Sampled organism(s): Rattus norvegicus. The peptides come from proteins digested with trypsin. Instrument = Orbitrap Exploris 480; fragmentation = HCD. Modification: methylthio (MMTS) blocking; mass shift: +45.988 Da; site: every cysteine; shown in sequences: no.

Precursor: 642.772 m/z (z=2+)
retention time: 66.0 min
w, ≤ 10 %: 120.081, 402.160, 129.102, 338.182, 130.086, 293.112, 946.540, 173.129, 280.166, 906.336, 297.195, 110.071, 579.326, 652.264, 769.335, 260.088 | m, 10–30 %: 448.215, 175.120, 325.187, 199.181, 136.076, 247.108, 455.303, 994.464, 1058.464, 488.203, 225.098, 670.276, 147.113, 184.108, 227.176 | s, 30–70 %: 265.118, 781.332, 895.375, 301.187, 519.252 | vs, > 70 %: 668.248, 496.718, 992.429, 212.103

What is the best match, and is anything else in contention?
EYPNICAGTDR (99%)

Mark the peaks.
668.248 -> y6; 496.718 -> y9++; 992.429 -> y9; 212.103 -> internal PN; 265.118 -> a2; 781.332 -> y7; 895.375 -> y8; 519.252 -> y5; 448.215 -> y4; 175.120 -> y1; 325.187 -> internal PNI; 136.076 -> Imm-Y; 488.203 -> y9-NH3++; 184.108 -> internal PN-CO; 293.112 -> b2

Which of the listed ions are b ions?
b2.

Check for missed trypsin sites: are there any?
Zero.

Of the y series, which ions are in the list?
y1, y4, y5, y6, y7, y8 and y9.